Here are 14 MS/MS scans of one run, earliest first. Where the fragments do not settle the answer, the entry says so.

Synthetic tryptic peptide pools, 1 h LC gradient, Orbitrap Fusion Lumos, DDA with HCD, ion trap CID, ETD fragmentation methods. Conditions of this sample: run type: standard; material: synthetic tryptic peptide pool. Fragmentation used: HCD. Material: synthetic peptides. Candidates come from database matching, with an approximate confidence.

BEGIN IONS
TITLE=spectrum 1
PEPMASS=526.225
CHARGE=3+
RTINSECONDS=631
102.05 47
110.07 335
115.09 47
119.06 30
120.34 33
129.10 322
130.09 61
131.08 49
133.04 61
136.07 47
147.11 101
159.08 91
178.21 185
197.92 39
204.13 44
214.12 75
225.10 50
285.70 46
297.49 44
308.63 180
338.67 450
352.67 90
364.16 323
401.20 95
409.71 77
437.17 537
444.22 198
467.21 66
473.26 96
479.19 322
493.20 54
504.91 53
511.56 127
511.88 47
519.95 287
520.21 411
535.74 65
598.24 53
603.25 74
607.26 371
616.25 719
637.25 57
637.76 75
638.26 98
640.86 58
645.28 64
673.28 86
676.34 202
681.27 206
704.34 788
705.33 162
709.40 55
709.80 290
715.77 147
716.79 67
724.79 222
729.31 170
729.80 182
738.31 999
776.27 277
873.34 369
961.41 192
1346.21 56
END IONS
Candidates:
1) TGERPYPC[Carbamidomethyl]HDC[Carbamidomethyl]GK - secure, 99%
Annotation:
102.05 imm(E)
110.07 imm(H)
129.10 y_1-H2O+
130.09 y_1-NH3+
131.08 a_2+
133.04 imm(C(cam))
136.07 imm(Y)
147.11 y_1+
159.08 b_2+
204.13 y_2+
308.63 y_5++
352.67 b_6++
364.16 y_3+
401.20 b_7++
437.17 y_7++
444.22 b_4+
479.19 y_4+
598.24 y_5-H2O+
607.26 b_10++
616.25 y_5+
645.28 y_10++
676.34 a_6+
704.34 b_6+
705.33 b_6+ isotope
709.80 y_11++
715.77 b_12++
729.31 y_12-H2O++
729.80 y_12-NH3++
738.31 y_12++
776.27 y_6+
873.34 y_7+
961.41 b_8+

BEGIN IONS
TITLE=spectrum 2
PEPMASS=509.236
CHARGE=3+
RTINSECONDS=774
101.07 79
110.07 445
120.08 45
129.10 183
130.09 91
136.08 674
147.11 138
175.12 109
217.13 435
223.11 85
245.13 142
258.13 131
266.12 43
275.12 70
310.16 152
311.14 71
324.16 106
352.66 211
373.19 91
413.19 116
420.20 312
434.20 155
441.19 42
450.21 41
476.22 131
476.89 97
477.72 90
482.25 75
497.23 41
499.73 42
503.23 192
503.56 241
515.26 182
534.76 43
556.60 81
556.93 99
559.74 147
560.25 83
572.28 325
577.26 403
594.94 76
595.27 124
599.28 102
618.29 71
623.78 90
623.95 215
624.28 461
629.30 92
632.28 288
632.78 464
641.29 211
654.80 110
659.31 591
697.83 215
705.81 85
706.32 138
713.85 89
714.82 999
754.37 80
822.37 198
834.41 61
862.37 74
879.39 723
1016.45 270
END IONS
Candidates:
1) PFQHHGYSGPNER - secure, 99%
Annotation:
101.07 imm(Q)
110.07 imm(H)
120.08 imm(F)
136.08 imm(Y)
175.12 y_1+
217.13 a_2+
245.13 b_2+
258.13 y_4++
266.12 int. QH
275.12 int. HH
324.16 b_5++
352.66 b_6++
373.19 b_3+
413.19 int. FQH
434.20 b_7++
476.89 y_12+++
499.73 y_9-H2O++
503.23 prec-H2O+++
503.56 prec-NH3+++
515.26 y_4+
572.28 y_5+
577.26 y_10++
632.28 y_11-H2O++
632.78 y_11-NH3++
641.29 y_11++
659.31 y_6+
705.81 y_12-H2O++
706.32 y_12-NH3++
714.82 y_12++
822.37 y_7+
862.37 y_8-NH3+
879.39 y_8+
1016.45 y_9+

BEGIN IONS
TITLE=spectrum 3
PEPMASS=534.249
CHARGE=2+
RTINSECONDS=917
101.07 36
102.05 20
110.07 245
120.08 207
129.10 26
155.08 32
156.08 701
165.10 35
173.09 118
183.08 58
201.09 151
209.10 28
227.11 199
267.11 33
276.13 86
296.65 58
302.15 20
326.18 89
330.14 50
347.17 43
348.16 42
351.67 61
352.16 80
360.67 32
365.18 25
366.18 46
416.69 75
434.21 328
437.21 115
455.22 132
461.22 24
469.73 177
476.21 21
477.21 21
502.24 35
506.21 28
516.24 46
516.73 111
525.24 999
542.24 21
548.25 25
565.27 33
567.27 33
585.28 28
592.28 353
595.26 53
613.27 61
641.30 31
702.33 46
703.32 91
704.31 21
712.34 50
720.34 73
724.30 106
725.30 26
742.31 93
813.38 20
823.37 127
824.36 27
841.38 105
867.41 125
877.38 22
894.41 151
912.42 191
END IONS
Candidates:
1) EAFQHEVAH - secure, 99%
Annotation:
101.07 imm(Q)
102.05 a_1+
110.07 imm(H)
120.08 imm(F)
156.08 y_1+
173.09 a_2+
183.08 b_2-H2O+
201.09 b_2+
209.10 y_2-H2O+
227.11 y_2+
267.11 int. HE
276.13 int. FQ
296.65 y_5++
326.18 y_3+
330.14 b_3-H2O+
347.17 int. AFQ
348.16 b_3+
351.67 y_6-H2O++
352.16 y_6-NH3++
360.67 y_6++
366.18 int. HEV
434.21 y_7++
437.21 y_4-H2O+
455.22 y_4+
461.22 y_8-NH3++
469.73 y_8++
525.24 prec-H2O++
542.24 int. FQHE
585.28 a_5+
592.28 y_5+
595.26 b_5-H2O+
613.27 b_5+
702.33 y_6-H2O+
703.32 y_6-NH3+
704.31 y_6-NH3+ isotope
720.34 y_6+
724.30 b_6-H2O+
725.30 b_6-H2O+ isotope
742.31 b_6+
813.38 a_7+
823.37 b_7-H2O+
824.36 b_7-NH3+
841.38 b_7+
867.41 y_7+
894.41 b_8-H2O+
912.42 b_8+

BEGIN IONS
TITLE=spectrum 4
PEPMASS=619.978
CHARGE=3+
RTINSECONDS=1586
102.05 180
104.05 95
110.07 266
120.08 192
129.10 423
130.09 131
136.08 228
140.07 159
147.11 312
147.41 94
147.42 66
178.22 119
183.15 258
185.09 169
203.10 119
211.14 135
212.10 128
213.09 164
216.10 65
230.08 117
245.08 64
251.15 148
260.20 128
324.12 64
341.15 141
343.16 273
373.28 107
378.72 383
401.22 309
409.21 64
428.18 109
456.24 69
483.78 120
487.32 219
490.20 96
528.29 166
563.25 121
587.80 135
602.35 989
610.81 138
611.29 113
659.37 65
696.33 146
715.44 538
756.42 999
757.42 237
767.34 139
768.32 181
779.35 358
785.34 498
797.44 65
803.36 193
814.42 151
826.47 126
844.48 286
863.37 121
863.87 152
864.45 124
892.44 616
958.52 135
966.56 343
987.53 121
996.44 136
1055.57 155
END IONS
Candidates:
1) ETNTKNDPNELN[Deamidated]NLIK - probable, 90%
2) ETNTKNDPNELNN[Deamidated]LIK - outside chance, 10%
Same sequence; the site is what is uncertain.
Annotation (best match):
102.05 a_1+
129.10 y_1-H2O+
130.09 y_1-NH3+
147.11 y_1+
203.10 a_2+
213.09 b_2-H2O+
260.20 y_2+
341.15 int. PNE
343.16 int. LN[Deamidated]N
373.28 y_3+
428.18 b_4-H2O+
456.24 int. LN[Deamidated]NL
487.32 y_4+
528.29 y_9++
563.25 b_10-H2O++
602.35 y_5+
715.44 y_6+
785.34 b_7-H2O+
803.36 b_7+
814.42 y_14++
826.47 y_7-H2O+
844.48 y_7+
958.52 y_8+
996.44 b_9-H2O+
1055.57 y_9+

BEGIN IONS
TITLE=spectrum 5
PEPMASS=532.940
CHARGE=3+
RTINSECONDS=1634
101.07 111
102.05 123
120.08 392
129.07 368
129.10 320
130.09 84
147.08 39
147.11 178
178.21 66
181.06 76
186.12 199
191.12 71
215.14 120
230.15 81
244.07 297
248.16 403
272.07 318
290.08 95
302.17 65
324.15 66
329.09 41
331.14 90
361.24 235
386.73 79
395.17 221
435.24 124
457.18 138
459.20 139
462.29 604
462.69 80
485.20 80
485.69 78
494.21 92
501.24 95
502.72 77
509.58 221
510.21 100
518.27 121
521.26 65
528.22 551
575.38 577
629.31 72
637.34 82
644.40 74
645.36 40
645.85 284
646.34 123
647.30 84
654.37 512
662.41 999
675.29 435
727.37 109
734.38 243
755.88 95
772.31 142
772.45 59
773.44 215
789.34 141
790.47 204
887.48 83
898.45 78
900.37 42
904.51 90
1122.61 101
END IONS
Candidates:
1) EC[Carbamidomethyl]GKAFNQSLTLTK - secure, 99%
Annotation:
101.07 imm(Q)
102.05 a_1+
120.08 imm(F)
129.10 y_1-H2O+
130.09 y_1-NH3+
147.11 y_1+
186.12 int. GK
215.14 int. LT
230.15 y_2-H2O+
248.16 y_2+
272.07 b_2-H2O+
290.08 b_2+
302.17 int. SLT
329.09 b_3-H2O+
361.24 y_3+
386.73 y_7-H2O++
395.17 b_7-H2O++
457.18 b_4-H2O+
459.20 b_8-H2O++
462.29 y_4+
502.72 b_9-H2O++
528.22 b_5-H2O+
575.38 y_5+
644.40 y_6-H2O+
645.85 y_12-NH3++
654.37 y_12++
662.41 y_6+
675.29 b_6-H2O+
734.38 y_13++
772.45 y_7-H2O+
773.44 y_7-NH3+
789.34 b_7-H2O+
790.47 y_7+
887.48 y_8-NH3+
904.51 y_8+
1122.61 y_10+

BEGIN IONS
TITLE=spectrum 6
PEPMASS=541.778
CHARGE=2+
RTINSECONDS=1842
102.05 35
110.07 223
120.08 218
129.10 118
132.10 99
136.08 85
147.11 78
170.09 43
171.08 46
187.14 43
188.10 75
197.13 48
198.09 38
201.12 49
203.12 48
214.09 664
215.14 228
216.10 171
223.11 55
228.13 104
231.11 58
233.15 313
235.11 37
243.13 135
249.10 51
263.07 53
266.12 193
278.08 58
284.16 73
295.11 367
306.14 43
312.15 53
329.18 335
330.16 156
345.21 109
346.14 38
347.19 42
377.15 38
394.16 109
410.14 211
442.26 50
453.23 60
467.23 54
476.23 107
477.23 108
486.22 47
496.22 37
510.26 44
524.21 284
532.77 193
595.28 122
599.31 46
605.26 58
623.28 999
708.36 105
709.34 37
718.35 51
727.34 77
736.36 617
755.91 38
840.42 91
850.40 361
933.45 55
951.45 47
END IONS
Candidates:
1) HQEEVINTL - secure, 99%
Annotation:
102.05 imm(E)
110.07 imm(H)
132.10 y_1+
188.10 int. NT-CO
198.09 int. NT-H2O
215.14 y_2-H2O+
216.10 int. NT
228.13 int. IN
233.15 y_2+
249.10 b_2-NH3+
266.12 b_2+
329.18 y_3-H2O+
330.16 y_3-NH3+
347.19 y_3+
377.15 b_3-H2O+
442.26 y_4-H2O+
467.23 b_8-H2O++
476.23 b_8++
486.22 int. QEEV
496.22 a_4+
524.21 b_4+
532.77 prec-H2O++
595.28 a_5+
605.26 b_5-H2O+
623.28 b_5+
708.36 a_6+
718.35 b_6-H2O+
736.36 b_6+
850.40 b_7+
933.45 b_8-H2O+
951.45 b_8+

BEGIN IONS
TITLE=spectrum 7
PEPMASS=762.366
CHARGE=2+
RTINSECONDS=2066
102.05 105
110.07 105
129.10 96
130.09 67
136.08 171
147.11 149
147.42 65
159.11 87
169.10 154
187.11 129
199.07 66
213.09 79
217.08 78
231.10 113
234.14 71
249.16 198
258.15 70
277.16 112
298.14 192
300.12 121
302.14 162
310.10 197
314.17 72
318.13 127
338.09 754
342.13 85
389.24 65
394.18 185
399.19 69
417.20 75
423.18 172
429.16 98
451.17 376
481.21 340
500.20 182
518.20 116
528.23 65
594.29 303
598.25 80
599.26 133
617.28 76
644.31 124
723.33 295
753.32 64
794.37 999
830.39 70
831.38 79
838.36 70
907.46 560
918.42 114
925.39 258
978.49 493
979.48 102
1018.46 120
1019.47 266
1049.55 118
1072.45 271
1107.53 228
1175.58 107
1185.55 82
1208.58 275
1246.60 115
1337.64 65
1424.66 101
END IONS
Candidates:
1) VSETEAIAELSC[Carbamidomethyl]SK - secure, 99%
Annotation:
102.05 imm(E)
129.10 y_1-H2O+
130.09 y_1-NH3+
147.11 y_1+
159.11 a_2+
169.10 b_2-H2O+
187.11 b_2+
199.07 int. SE-H2O
213.09 int. ET-H2O
217.08 int. SE
231.10 int. ET
234.14 y_2+
298.14 b_3-H2O+
300.12 int. SET-H2O
302.14 int. TEA
314.17 int. EAI
318.13 int. SET
394.18 y_3+
399.19 b_4-H2O+
417.20 b_4+
481.21 y_4+
528.23 b_5-H2O+
594.29 y_5+
599.26 b_6-H2O+
617.28 b_6+
723.33 y_6+
794.37 y_7+
907.46 y_8+
978.49 y_9+
979.48 y_9+ isotope
1107.53 y_10+
1208.58 y_11+
1424.66 y_13+

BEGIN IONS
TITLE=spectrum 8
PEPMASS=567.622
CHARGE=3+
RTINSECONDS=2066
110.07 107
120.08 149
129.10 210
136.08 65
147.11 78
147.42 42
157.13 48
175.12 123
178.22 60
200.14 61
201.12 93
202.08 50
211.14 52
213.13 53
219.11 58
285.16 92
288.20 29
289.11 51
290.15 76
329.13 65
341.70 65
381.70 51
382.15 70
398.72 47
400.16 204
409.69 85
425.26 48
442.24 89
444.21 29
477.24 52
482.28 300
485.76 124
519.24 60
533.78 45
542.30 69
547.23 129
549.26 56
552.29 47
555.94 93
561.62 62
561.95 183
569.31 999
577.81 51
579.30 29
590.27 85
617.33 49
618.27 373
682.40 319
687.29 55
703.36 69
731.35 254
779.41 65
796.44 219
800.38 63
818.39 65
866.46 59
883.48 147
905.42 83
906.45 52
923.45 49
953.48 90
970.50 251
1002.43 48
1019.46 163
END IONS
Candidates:
1) C[Pyro-carbamidomethyl]GKAFAISSNLSGHLR - favoured, 70%
Annotation:
110.07 imm(H)
120.08 imm(F)
175.12 y_1+
200.14 int. KA
201.12 int. IS
202.08 int. SN
213.13 y_3++
219.11 int. AF
285.16 y_5++
288.20 y_2+
289.11 int. SSN
290.15 int. AFA
329.13 b_3+
341.70 y_6++
382.15 b_4-H2O+
398.72 y_7++
400.16 b_4+
409.69 b_8++
425.26 y_3+
442.24 y_8++
444.21 b_9-H2O++
477.24 y_9-NH3++
482.28 y_4+
485.76 y_9++
519.24 a_5+
533.78 y_10-NH3++
542.30 y_10++
547.23 b_5+
552.29 y_5-NH3+
561.62 prec-H2O+++
561.95 prec-NH3+++
569.31 y_5+
577.81 y_11++
590.27 a_6+
618.27 b_6+
682.40 y_6+
703.36 a_7+
731.35 b_7+
796.44 y_7+
800.38 b_8-H2O+
818.39 b_8+
866.46 y_8-NH3+
883.48 y_8+
905.42 b_9+
953.48 y_9-NH3+
970.50 y_9+
1002.43 b_10-NH3+
1019.46 b_10+

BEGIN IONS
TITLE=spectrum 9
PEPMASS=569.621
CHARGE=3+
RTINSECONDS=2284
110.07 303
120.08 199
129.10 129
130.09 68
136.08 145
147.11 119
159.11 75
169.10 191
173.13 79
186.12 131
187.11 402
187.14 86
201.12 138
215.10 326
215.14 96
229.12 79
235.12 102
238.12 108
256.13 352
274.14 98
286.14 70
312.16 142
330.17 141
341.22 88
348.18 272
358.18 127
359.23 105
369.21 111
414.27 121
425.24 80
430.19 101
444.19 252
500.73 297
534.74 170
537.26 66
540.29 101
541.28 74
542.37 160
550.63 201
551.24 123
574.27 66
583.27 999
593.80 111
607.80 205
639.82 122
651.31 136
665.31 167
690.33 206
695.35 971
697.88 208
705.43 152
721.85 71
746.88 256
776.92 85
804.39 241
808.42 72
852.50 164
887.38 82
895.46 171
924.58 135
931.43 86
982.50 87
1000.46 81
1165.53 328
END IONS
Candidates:
1) VDITLPHNEANSHIF - secure, 99%
Annotation:
110.07 imm(H)
120.08 imm(F)
187.11 a_2+
215.10 b_2+
312.16 int. DIT-H2O
330.17 int. DIT
534.74 y_9++
537.26 b_10-NH3++
574.27 y_10-H2O++
583.27 y_10++
593.80 b_11-H2O++
639.82 y_11++
690.33 y_12++
746.88 y_13++
804.39 y_14++
931.43 y_8+
1165.53 y_10+

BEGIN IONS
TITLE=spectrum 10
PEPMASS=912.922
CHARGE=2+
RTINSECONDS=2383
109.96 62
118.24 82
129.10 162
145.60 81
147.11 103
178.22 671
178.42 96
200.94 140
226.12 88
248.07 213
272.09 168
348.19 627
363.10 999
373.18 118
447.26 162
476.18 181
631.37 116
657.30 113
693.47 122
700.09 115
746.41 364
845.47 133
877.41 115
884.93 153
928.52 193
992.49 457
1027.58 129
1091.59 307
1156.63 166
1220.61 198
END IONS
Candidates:
1) SC[Carbamidomethyl]DLEEVM[Oxidation]VDALVSNK - secure, 99%
Annotation:
129.10 y_1-H2O+
147.11 y_1+
248.07 b_2+
348.19 y_3+
363.10 b_3+
447.26 y_4+
476.18 b_4+
631.37 y_6+
746.41 y_7+
845.47 y_8+
928.52 y_9-CH4SO+
992.49 y_9+
1027.58 y_10-CH4SO+
1091.59 y_10+
1156.63 y_11-CH4SO+
1220.61 y_11+

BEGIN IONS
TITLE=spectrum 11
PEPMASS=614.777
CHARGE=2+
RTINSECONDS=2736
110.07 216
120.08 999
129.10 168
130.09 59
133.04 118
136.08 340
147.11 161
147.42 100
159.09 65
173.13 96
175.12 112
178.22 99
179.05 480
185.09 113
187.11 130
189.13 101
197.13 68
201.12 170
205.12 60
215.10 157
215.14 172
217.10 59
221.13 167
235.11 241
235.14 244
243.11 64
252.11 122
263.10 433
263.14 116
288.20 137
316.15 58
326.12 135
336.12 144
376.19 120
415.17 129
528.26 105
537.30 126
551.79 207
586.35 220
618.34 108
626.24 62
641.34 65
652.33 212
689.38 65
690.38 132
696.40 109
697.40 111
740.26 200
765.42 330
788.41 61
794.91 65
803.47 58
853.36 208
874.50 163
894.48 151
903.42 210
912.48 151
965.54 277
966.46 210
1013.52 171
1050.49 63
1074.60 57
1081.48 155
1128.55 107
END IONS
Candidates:
1) FDLINHYFC[Carbamidomethyl] - secure, 99%
Annotation:
110.07 imm(H)
120.08 imm(F)
133.04 imm(C(cam))
136.08 imm(Y)
179.05 y_1+
235.11 a_2+
263.10 b_2+
326.12 y_2+
376.19 b_3+
415.17 int. NHY
528.26 int. INHY
626.24 y_4+
740.26 y_5+
853.36 y_6+
903.42 b_7+
966.46 y_7+
1050.49 b_8+
1081.48 y_8+

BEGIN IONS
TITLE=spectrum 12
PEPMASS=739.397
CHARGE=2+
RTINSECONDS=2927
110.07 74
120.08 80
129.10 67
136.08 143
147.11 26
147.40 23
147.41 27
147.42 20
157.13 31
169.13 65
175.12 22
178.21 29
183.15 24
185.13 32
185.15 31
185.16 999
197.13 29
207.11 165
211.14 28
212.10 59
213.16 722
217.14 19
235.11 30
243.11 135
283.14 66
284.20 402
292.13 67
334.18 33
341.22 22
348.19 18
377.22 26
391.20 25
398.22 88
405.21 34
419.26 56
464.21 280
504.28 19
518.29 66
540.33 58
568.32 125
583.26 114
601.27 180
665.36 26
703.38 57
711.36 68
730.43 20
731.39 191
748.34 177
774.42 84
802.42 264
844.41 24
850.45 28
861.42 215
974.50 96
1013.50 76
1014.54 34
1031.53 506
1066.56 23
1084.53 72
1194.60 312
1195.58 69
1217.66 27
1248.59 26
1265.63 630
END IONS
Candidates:
1) VIAYGLLFHPNAY - secure, 99%
Annotation:
110.07 imm(H)
120.08 imm(F)
136.08 imm(Y)
157.13 int. IA-CO
185.13 int. IA
185.16 a_2+
212.10 int. PN
213.16 b_2+
235.11 y_2-H2O+
283.14 int. PNA
284.20 b_3+
292.13 int. AYG
334.18 int. YGL
348.19 int. IAY
398.22 int. LFH
405.21 int. IAYG
464.21 y_4+
504.28 b_5+
601.27 y_5+
748.34 y_6+
861.42 y_7+
974.50 y_8+
1031.53 y_9+
1194.60 y_10+
1195.58 y_10+ isotope
1265.63 y_11+

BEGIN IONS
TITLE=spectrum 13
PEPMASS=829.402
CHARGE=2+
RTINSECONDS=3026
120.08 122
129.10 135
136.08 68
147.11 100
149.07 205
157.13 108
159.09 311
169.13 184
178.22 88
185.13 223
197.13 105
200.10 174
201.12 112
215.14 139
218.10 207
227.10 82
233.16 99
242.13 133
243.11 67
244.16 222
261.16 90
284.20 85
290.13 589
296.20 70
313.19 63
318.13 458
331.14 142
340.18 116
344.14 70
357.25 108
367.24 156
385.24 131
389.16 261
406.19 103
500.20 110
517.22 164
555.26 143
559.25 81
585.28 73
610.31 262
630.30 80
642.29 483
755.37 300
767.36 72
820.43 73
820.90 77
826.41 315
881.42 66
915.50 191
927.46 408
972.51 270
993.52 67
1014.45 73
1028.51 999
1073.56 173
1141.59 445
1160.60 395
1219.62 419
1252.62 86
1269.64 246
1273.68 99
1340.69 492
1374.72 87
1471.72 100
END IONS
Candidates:
1) WMAQITTAISC[Carbamidomethyl]FTK - probable, 90%
Annotation:
120.08 imm(F)
129.10 y_1-H2O+
147.11 y_1+
157.13 int. AI-CO
159.09 imm(W)
185.13 int. AI
197.13 int. IT-H2O
200.10 int. AQ
201.12 int. IS
215.14 int. IT
290.13 a_2+
313.19 int. AQI
318.13 b_2+
331.14 int. MAQ
389.16 b_3+
500.20 b_4-NH3+
517.22 b_4+
555.26 y_4+
630.30 b_5+
642.29 y_5+
755.37 y_6+
820.90 prec-NH3++
826.41 y_7+
927.46 y_8+
1028.51 y_9+
1141.59 y_10+
1252.62 y_11-NH3+
1269.64 y_11+
1340.69 y_12+
1471.72 y_13+

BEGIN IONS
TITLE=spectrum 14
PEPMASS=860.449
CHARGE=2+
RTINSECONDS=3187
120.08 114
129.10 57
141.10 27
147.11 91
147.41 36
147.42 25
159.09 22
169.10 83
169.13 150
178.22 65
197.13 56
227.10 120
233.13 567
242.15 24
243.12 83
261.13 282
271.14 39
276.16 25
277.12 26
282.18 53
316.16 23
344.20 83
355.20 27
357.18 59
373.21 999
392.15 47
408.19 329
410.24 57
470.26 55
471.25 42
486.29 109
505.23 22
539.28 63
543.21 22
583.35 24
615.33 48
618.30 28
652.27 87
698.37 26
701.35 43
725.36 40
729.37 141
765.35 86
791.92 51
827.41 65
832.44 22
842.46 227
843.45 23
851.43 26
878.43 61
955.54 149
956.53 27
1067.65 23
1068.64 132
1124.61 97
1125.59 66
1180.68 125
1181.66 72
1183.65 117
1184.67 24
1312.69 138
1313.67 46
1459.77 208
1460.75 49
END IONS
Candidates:
1) M[Oxidation]LFEDLLLNEIPEK - secure, 99%
Annotation:
120.08 imm(F)
129.10 y_1-H2O+
147.11 y_1+
197.13 b_2-CH4SO+
227.10 int. PE
233.13 a_2+
243.12 b_2-H2O+
261.13 b_2+
276.16 y_2+
277.12 int. FE
344.20 b_3-CH4SO+
355.20 y_3-H2O+
357.18 int. LNE
373.21 y_3+
392.15 int. FED
408.19 b_3+
470.26 int. LLNE
471.25 int. EDLL
486.29 y_4+
505.23 int. LFED
615.33 y_5+
652.27 b_5+
701.35 b_6-CH4SO+
729.37 y_6+
765.35 b_6+
842.46 y_7+
851.43 prec-H2O++
878.43 b_7+
955.54 y_8+
1068.64 y_9+
1183.65 y_10+
1312.69 y_11+
1459.77 y_12+
1460.75 y_12+ isotope